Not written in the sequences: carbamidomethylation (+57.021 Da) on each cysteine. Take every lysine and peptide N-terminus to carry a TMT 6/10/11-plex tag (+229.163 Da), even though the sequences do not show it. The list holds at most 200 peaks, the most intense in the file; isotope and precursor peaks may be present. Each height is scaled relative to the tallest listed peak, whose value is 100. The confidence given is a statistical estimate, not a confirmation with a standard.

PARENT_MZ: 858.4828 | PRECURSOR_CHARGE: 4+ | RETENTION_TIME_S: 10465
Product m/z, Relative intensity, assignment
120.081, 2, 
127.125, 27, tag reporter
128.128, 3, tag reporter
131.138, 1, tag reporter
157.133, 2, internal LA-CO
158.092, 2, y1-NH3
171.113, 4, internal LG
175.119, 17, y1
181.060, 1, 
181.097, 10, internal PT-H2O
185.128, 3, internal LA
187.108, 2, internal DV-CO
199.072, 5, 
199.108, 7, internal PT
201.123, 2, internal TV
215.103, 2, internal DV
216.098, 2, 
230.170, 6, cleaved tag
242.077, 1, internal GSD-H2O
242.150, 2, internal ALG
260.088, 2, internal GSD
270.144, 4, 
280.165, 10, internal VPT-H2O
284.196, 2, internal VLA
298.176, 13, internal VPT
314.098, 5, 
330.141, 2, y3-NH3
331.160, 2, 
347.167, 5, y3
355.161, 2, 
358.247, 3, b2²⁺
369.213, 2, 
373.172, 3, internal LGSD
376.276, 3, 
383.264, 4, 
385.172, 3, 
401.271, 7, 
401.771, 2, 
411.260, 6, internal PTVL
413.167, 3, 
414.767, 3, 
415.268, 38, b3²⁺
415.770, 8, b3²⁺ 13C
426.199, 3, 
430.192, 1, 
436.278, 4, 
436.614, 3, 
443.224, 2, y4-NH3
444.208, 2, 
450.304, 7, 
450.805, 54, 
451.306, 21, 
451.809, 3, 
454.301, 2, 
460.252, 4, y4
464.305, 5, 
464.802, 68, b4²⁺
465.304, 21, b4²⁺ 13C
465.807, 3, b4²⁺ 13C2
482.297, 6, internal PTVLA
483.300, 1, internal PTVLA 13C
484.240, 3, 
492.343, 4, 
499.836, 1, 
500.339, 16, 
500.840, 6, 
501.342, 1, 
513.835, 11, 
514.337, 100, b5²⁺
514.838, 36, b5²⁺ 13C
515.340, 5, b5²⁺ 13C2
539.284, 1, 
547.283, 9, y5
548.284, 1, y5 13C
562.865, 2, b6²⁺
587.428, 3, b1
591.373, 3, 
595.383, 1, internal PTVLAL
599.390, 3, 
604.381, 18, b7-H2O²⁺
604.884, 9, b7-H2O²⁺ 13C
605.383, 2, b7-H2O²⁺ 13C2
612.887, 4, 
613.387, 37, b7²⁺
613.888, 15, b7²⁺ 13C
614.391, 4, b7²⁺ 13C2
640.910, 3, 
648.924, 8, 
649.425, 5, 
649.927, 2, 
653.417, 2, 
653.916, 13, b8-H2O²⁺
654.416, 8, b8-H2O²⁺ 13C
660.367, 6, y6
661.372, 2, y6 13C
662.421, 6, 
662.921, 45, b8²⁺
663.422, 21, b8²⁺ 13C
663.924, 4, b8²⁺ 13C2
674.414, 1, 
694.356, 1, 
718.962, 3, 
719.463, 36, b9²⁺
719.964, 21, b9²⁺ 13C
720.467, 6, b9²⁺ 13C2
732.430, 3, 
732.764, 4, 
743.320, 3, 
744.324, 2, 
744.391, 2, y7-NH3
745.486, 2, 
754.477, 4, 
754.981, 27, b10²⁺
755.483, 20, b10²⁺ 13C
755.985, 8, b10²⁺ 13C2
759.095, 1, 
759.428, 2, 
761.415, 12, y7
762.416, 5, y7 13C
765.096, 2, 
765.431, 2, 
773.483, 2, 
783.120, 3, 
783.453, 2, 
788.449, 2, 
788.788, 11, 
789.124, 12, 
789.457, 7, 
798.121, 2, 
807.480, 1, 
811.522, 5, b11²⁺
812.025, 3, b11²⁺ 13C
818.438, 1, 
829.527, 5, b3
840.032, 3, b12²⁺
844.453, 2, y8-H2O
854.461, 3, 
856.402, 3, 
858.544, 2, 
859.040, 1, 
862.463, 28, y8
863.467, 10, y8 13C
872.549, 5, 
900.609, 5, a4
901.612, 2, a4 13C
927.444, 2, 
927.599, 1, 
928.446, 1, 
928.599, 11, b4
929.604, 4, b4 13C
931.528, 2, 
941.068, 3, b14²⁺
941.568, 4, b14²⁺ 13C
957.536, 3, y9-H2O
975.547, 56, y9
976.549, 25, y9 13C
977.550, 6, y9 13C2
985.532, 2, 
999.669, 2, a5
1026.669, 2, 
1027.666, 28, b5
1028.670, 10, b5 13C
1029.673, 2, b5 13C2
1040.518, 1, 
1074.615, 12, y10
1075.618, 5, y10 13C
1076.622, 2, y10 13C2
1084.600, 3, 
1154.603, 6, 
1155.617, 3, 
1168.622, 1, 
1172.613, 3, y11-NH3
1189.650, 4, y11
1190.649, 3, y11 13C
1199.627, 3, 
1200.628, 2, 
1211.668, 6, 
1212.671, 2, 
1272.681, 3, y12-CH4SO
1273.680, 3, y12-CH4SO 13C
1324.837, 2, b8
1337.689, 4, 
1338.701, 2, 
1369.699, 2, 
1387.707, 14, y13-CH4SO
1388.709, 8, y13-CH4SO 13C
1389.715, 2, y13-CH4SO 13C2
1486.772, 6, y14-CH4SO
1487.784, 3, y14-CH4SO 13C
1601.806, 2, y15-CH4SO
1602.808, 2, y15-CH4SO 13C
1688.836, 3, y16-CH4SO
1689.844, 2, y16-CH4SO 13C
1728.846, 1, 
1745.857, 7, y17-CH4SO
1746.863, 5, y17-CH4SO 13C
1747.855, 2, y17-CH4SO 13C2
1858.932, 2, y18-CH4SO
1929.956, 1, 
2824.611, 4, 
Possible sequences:
1. KQNVVPTVLALGSDVDM(ox)DVLTTLSLGDR [90%]
Elemental formula: C143[13C]8H258N36[15N]2O49S
Monoisotopic mass: 3429.8795 Da
Bonds covered: 23 of 27
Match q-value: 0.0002
From protein: Collagen alpha-2(VI) chain (COL6A2, P12110)
Protein's organism: Homo sapiens
Precursor neutral mass: 3429.902 Da

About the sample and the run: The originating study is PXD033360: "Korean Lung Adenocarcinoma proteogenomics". Species: Homo sapiens. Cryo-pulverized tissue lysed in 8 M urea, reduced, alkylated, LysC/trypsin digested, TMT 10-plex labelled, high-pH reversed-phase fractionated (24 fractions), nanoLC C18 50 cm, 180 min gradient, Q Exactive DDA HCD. Recorded for this sample: material: lung tissue; clinical group: never-smoker lung adenocarcinoma without EGFR or ALK alteration; extract: tryptic peptides, high-pH reversed-phase fraction, global proteome; fraction: 16. Protein digestion was performed with trypsin. Spectra were recorded on Q Exactive using HCD fragmentation.